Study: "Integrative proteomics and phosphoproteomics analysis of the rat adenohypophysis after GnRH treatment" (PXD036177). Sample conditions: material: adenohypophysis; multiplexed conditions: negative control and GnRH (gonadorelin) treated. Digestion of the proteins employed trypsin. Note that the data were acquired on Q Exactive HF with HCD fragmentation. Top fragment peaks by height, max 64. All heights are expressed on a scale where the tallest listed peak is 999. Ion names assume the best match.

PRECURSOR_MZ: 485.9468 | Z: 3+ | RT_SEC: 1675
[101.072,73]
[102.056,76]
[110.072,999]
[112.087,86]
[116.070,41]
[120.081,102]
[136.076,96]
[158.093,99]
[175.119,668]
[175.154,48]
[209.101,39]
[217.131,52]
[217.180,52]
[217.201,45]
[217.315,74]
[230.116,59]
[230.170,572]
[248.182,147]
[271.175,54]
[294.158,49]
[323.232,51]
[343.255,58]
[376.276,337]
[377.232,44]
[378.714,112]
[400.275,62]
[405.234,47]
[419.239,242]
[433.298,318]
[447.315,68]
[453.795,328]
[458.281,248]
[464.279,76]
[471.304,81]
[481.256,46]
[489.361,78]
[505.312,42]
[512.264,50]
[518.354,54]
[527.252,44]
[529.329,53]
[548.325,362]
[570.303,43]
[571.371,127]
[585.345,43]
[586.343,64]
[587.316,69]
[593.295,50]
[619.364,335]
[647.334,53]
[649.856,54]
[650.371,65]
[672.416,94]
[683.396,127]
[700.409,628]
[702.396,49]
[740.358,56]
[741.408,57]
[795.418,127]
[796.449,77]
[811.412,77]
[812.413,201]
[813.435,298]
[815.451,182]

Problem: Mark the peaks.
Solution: imm(H) 110.072, b4 700.409, intact tag 230.170, y3 548.325, y1 376.276, y4 619.364, y2 433.298, b2 458.281, b5^2 419.239, b3 571.371, y5^2 378.714, a4 672.416, imm(E) 102.056, b1 343.255, b7^2 512.264

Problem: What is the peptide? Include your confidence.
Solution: [TMT6plex]-LDIEHADGK[TMT6plex]
P(correct): 99%

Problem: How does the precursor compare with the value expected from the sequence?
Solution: theoretical_mz=485.9451; error=+3.5 ppm.

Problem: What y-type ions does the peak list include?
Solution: y1, y2, y3, y4 and y5.